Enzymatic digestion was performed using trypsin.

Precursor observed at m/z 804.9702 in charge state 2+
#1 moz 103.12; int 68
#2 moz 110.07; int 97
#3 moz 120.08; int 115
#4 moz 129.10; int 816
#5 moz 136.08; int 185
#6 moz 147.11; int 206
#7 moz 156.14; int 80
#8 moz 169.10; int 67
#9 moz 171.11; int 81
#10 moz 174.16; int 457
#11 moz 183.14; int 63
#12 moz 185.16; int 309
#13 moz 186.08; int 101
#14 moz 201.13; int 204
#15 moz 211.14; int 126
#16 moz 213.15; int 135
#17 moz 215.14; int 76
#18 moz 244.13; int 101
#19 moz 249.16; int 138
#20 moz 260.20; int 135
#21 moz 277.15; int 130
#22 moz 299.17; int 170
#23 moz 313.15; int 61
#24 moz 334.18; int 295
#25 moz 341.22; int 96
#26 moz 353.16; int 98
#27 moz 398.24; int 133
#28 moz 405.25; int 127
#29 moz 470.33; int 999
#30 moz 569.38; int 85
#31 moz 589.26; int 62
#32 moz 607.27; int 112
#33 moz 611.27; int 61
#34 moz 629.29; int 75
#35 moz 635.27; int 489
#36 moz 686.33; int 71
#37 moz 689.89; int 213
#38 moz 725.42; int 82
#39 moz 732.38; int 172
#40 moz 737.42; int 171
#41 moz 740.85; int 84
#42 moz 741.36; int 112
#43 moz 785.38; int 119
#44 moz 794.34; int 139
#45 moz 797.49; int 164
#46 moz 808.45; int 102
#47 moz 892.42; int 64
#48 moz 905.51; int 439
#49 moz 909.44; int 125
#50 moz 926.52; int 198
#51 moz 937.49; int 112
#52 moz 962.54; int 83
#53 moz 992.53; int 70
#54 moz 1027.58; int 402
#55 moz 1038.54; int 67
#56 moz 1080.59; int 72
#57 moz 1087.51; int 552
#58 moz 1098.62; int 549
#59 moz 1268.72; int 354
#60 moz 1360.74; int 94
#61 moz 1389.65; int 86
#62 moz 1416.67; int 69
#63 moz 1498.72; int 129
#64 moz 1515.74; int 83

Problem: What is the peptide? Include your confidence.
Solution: LVQGLATENNVPLIK [99%]

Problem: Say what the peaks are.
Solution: 260.20 is y(2), 470.33 is y(4), 797.49 is y(7), 926.52 is y(8), 1027.58 is y(9), 1098.62 is y(10), 1268.72 is y(12), 341.22 is b(3), 398.24 is b(4), 129.10 is y(1)-H2O, 689.89 is y(13)-H2O++, 185.16 is a(2), 299.17 is int(QGL)